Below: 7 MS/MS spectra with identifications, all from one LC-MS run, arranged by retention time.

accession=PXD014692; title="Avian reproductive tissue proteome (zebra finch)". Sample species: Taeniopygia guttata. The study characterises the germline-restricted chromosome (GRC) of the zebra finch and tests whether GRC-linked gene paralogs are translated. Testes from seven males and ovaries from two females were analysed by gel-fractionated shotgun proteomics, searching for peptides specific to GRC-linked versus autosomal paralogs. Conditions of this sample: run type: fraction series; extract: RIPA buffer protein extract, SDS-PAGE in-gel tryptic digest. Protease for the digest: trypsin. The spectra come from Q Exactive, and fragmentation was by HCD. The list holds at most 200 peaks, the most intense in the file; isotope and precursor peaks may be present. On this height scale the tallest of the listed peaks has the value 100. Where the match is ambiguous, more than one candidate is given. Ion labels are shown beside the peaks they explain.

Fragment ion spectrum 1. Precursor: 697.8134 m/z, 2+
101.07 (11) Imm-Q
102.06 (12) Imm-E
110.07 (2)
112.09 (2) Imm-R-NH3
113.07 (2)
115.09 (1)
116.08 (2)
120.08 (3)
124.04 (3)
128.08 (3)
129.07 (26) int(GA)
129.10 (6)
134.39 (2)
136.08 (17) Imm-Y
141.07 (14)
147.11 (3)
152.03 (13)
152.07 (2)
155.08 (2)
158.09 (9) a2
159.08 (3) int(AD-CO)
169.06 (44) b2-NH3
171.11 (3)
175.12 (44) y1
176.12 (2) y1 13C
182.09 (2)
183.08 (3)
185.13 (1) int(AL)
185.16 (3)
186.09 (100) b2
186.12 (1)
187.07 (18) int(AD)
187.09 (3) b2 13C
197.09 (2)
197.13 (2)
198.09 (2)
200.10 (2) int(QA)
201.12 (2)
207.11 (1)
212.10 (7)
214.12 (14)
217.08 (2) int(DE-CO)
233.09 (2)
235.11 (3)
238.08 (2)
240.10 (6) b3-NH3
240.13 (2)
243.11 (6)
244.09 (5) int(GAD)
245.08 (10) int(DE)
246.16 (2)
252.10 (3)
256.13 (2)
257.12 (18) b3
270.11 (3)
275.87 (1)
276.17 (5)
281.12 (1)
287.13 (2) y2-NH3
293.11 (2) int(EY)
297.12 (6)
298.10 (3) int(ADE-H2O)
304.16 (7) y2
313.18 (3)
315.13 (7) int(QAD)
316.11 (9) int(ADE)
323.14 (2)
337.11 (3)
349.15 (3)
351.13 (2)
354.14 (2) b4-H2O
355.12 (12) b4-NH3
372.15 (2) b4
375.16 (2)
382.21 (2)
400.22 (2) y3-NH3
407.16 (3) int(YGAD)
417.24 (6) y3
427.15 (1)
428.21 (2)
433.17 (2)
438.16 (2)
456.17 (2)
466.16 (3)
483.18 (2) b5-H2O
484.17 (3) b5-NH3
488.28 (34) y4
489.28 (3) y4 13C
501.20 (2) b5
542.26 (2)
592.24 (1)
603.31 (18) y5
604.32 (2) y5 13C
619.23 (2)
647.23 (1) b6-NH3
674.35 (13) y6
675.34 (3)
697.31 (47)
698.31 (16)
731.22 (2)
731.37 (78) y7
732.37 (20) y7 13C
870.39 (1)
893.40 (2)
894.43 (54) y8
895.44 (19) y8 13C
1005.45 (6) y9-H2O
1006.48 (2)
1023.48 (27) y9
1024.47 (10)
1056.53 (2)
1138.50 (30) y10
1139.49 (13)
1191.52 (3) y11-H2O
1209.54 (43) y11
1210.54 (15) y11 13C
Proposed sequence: GQADEYGADALER
Match confidence: 99%

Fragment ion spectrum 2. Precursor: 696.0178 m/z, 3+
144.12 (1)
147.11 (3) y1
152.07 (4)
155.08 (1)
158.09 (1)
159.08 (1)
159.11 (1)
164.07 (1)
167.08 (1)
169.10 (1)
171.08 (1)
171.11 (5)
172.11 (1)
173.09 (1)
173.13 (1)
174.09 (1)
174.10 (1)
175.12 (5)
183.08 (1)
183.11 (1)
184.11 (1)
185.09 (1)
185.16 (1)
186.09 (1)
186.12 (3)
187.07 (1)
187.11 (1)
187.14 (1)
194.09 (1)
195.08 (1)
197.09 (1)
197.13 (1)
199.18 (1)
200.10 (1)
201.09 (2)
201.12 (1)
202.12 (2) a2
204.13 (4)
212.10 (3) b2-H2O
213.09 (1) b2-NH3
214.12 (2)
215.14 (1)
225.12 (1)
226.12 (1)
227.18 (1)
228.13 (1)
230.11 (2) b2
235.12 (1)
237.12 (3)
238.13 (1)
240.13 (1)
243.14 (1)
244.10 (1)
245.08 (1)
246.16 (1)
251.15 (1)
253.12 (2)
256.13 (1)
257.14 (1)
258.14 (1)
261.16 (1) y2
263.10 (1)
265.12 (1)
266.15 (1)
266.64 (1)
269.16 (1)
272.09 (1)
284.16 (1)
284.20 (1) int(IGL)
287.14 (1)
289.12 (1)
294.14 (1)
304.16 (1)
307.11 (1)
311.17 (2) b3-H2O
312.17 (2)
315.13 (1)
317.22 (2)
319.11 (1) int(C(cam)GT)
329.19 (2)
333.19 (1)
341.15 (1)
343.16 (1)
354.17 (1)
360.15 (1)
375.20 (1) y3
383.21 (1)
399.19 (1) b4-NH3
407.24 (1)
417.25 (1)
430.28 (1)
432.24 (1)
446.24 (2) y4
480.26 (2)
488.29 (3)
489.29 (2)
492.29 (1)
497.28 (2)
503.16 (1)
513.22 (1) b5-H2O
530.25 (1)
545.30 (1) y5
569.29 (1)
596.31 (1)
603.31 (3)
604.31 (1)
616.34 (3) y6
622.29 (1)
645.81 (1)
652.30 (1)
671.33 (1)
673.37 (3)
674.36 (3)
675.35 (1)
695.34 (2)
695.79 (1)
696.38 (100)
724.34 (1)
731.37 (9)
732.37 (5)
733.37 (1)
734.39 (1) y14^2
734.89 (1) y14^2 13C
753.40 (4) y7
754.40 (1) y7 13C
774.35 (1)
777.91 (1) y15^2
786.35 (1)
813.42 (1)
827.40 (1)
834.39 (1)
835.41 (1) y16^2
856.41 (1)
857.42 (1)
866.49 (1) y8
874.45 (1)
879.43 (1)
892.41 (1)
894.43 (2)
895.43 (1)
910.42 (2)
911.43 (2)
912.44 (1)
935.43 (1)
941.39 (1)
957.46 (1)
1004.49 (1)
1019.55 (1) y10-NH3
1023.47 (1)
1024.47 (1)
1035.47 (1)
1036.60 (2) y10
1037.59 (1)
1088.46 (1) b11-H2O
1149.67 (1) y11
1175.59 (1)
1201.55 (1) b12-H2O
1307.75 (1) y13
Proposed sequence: QTVSN(deam)SC(cam)GTIGLIHAVANNK as its M+1 isotope
Match confidence: 85%
Runners-up: other (15%)

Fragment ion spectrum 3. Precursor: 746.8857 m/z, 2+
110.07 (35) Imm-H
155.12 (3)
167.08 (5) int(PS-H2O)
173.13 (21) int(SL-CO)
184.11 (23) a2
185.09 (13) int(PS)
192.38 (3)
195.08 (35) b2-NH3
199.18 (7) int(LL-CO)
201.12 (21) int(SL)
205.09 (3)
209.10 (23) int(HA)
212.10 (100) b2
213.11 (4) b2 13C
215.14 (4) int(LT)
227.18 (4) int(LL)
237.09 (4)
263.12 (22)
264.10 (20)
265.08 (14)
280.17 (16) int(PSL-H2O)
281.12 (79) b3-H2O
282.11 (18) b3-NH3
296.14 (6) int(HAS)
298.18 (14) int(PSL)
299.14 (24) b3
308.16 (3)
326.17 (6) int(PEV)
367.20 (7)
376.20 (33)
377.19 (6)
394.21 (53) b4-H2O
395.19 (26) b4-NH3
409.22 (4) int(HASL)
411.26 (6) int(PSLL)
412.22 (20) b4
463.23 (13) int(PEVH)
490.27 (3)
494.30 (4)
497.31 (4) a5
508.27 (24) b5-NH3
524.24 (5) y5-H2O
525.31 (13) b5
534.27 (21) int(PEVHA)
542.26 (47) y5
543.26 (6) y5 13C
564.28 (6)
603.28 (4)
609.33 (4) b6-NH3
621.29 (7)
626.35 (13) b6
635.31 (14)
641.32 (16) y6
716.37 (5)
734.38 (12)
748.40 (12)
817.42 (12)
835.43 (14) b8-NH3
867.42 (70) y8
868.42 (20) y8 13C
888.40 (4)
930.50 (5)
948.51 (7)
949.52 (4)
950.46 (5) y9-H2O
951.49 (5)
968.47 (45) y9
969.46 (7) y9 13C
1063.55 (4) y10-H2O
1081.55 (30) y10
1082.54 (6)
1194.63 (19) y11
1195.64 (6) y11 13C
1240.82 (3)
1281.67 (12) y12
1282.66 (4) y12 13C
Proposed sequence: NPSLLTPEVHASLD
Match confidence: 99%

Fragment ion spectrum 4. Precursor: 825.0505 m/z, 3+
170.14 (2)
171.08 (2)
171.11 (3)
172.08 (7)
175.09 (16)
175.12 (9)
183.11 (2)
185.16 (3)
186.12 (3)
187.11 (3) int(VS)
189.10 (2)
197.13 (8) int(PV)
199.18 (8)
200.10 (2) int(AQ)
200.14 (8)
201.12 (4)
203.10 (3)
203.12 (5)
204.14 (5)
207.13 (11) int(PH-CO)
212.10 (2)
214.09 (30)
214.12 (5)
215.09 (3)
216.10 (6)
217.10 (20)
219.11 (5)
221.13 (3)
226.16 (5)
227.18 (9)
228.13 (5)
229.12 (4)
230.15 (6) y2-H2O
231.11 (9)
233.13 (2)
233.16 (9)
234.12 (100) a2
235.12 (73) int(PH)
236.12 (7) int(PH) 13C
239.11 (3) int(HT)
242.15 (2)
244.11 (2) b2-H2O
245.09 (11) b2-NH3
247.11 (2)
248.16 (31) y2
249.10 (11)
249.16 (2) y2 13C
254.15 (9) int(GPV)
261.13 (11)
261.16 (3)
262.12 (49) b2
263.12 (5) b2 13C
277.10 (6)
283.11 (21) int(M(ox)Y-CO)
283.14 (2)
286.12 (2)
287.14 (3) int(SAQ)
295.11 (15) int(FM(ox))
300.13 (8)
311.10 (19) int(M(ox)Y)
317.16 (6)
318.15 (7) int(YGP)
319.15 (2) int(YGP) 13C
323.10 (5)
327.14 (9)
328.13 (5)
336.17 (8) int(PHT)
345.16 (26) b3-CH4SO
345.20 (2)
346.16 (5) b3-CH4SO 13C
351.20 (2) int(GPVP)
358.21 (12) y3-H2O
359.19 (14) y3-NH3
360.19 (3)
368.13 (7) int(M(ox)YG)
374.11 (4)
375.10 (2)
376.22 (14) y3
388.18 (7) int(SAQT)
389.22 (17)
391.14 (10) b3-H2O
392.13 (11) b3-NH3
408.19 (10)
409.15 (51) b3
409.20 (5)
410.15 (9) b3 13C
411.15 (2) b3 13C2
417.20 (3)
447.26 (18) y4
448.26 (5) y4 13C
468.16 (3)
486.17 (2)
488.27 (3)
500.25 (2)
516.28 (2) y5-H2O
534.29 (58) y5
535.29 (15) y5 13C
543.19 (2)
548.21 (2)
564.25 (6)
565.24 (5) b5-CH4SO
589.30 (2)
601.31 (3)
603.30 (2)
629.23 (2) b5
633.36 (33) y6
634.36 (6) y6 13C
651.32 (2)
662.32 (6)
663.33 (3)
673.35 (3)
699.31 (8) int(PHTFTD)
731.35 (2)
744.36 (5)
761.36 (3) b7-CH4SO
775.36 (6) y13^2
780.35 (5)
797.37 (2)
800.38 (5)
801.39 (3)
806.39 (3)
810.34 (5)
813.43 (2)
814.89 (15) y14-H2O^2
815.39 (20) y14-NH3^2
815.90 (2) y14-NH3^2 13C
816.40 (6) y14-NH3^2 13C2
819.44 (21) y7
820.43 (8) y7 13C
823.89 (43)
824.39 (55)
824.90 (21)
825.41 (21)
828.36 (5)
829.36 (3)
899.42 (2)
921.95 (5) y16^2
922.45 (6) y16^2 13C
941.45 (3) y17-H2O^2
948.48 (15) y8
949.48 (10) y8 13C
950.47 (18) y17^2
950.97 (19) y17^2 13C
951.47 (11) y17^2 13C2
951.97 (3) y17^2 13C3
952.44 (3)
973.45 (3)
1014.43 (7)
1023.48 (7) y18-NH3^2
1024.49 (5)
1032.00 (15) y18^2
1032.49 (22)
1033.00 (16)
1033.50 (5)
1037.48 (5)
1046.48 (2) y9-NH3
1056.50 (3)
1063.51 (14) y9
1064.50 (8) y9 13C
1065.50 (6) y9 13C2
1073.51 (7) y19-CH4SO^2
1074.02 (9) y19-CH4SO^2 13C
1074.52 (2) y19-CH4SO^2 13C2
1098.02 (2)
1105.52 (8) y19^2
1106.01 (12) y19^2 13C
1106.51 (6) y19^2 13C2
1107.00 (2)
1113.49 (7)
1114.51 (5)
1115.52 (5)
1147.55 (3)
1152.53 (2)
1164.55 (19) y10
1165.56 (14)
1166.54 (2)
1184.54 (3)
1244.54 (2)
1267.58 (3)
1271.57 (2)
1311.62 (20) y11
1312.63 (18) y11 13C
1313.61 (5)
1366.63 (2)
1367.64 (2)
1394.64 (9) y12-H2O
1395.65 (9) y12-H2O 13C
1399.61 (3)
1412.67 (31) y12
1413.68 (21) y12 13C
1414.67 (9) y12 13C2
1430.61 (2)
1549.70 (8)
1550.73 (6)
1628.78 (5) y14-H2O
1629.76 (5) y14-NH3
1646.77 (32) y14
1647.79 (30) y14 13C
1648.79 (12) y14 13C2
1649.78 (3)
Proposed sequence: NFM(ox)YGPVPHTFTDEWVSAQTK as its M+2 isotope
Match confidence: 99%

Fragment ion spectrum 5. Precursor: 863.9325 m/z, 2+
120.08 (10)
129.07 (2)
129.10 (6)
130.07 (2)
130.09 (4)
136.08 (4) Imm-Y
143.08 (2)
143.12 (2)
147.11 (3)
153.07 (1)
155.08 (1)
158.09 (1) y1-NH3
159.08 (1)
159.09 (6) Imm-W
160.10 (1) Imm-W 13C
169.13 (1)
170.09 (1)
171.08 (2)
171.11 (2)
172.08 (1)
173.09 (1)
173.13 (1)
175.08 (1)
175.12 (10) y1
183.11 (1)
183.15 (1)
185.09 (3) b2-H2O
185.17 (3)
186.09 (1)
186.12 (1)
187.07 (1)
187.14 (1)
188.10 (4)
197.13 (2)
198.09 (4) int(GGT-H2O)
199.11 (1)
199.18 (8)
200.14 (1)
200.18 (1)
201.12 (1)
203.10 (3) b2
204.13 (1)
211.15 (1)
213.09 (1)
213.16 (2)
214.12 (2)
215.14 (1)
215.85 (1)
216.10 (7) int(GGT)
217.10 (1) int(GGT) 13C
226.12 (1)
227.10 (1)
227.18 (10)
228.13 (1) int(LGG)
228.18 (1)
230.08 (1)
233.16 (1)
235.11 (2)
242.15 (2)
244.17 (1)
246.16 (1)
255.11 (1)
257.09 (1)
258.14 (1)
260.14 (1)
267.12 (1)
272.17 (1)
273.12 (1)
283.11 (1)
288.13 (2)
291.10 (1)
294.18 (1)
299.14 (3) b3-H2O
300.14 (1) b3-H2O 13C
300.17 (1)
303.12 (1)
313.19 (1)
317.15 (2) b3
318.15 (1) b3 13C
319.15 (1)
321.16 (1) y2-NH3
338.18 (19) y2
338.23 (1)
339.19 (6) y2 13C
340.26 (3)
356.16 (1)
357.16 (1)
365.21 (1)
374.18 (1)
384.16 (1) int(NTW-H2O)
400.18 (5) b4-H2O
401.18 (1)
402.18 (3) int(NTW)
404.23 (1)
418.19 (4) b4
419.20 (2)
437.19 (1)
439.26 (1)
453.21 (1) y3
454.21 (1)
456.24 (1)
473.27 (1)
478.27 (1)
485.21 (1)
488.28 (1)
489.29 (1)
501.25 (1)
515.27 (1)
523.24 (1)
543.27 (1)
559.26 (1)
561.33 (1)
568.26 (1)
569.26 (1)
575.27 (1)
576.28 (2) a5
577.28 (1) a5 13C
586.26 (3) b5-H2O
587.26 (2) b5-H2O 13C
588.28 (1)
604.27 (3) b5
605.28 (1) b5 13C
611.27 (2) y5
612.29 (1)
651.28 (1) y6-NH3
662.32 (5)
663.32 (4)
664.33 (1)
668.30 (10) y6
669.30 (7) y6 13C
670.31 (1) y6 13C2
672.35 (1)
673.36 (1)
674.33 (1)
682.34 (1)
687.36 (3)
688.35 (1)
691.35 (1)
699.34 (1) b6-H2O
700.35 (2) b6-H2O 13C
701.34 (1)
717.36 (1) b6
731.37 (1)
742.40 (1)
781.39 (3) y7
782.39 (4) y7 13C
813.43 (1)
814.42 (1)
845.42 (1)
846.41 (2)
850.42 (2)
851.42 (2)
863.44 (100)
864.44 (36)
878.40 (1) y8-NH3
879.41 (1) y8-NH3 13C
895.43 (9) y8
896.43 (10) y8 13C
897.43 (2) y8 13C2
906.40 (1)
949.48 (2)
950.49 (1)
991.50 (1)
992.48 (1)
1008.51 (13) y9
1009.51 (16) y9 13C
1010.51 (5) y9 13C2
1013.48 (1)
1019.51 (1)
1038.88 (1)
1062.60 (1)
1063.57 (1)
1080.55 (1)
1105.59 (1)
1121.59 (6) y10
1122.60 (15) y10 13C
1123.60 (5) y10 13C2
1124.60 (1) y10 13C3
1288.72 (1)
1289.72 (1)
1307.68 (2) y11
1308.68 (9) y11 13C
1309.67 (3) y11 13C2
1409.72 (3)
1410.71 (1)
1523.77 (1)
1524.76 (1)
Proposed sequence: TTNTWILNLGGTDYR as its M+2 isotope
Match confidence: 99%

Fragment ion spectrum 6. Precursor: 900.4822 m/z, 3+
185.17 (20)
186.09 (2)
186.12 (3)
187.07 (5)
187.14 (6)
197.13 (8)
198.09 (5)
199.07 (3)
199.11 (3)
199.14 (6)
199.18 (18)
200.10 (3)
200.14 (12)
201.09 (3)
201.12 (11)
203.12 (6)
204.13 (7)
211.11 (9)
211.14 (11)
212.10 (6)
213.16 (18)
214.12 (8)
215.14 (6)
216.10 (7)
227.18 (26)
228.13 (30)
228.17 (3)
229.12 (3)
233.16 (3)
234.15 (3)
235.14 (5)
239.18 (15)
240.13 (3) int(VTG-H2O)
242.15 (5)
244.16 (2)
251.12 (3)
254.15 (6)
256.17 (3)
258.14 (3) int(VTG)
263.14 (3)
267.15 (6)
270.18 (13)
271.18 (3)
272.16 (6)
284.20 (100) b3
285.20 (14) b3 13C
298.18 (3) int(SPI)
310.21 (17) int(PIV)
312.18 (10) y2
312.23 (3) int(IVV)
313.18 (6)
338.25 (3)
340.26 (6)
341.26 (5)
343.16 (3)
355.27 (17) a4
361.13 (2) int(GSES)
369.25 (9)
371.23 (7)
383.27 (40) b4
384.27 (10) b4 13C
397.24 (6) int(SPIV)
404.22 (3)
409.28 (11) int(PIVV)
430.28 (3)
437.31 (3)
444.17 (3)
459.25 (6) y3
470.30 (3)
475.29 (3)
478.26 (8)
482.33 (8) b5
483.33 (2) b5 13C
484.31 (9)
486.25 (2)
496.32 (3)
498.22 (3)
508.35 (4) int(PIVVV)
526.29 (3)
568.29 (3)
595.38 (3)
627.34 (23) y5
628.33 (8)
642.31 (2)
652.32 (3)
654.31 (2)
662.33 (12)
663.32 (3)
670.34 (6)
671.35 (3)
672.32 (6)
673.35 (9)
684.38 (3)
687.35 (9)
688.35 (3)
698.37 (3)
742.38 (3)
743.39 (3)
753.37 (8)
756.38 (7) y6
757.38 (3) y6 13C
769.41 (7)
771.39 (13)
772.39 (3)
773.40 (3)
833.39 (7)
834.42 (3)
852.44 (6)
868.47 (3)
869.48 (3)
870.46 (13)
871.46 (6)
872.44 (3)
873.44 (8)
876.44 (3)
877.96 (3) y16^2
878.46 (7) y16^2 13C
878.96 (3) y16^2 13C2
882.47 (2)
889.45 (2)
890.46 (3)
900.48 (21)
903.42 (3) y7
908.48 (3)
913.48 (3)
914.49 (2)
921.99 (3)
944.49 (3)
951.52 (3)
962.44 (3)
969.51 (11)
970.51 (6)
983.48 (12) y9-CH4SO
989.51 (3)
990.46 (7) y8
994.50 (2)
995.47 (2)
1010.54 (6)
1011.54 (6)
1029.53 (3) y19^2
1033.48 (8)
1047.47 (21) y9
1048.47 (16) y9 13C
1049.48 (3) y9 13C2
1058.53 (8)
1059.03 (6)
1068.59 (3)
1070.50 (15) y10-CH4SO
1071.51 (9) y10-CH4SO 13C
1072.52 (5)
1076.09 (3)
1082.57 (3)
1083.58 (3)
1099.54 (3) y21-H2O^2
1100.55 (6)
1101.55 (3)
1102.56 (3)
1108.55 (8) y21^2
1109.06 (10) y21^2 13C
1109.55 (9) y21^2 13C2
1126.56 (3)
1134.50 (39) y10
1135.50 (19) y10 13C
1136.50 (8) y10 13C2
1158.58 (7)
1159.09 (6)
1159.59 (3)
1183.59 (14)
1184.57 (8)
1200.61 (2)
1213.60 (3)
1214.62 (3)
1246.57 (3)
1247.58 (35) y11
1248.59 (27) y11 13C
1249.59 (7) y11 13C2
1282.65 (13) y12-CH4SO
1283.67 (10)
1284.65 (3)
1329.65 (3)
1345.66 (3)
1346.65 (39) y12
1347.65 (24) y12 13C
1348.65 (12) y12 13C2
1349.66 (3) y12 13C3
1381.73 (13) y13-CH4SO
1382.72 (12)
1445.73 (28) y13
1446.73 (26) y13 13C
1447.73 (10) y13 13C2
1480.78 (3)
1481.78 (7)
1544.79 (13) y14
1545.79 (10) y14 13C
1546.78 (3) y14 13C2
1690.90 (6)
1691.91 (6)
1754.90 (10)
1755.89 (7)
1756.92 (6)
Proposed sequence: GLIVVTGSESPIVVVLSGSM(ox)EPAFHR as its M+2 isotope
Match confidence: 99%

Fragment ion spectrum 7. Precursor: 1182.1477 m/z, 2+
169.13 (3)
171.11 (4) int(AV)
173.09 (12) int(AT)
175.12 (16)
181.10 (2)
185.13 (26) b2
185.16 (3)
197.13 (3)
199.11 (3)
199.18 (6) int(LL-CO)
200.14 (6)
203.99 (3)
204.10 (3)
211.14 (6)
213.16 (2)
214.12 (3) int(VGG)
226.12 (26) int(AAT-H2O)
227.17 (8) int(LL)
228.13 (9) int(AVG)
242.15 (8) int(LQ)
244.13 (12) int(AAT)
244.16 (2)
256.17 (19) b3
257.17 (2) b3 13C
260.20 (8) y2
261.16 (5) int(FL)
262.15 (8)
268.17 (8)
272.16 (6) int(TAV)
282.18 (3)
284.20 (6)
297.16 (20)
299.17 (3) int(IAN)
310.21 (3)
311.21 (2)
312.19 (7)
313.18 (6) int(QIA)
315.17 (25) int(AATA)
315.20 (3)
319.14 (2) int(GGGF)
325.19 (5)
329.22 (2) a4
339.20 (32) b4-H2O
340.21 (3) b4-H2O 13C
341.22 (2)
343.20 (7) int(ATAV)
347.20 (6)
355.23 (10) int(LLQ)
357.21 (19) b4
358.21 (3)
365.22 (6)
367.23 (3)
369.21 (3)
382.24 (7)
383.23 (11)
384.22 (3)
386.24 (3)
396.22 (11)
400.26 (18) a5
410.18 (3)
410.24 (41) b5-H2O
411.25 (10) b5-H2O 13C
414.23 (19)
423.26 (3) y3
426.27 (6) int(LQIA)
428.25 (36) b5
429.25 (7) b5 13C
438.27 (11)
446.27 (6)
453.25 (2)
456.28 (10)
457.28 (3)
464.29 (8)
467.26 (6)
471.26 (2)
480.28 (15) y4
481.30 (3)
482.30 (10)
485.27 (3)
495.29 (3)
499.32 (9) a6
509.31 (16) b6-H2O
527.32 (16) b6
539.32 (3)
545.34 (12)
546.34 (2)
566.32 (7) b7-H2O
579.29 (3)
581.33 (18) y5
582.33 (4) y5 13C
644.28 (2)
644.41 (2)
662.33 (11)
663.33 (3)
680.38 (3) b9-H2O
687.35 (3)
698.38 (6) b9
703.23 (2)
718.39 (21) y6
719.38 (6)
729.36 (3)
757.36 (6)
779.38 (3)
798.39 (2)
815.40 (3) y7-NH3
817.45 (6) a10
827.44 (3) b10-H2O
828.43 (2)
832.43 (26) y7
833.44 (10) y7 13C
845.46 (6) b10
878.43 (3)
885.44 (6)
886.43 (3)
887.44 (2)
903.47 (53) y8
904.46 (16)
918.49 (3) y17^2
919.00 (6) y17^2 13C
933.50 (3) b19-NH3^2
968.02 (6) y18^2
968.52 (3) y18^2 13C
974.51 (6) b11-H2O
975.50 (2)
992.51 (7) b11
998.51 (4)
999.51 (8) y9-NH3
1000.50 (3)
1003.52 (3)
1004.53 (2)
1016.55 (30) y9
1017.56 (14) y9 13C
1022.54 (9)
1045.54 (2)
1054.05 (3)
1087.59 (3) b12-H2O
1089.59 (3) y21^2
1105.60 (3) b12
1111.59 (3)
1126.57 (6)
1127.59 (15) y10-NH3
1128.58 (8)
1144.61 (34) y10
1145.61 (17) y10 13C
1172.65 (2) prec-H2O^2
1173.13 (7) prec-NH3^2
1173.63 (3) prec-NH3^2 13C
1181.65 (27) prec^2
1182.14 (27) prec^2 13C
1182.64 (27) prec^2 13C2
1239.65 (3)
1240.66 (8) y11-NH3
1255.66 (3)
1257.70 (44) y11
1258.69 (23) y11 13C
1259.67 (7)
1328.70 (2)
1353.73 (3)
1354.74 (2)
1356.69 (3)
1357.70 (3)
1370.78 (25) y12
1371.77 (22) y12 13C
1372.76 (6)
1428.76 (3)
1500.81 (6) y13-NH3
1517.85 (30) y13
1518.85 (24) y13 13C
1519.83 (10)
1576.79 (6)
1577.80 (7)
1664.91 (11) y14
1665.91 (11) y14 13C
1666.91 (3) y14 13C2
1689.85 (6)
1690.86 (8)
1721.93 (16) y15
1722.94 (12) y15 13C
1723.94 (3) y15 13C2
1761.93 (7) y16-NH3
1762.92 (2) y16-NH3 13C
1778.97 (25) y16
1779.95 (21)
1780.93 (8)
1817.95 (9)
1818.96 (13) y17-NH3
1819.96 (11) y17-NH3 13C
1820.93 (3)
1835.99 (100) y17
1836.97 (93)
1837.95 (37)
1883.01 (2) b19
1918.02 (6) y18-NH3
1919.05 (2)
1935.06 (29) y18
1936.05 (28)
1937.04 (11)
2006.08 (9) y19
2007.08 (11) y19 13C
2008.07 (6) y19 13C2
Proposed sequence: LAATAVGGGFFLLQIANHTGYIK as its M+1 isotope
Match confidence: 99%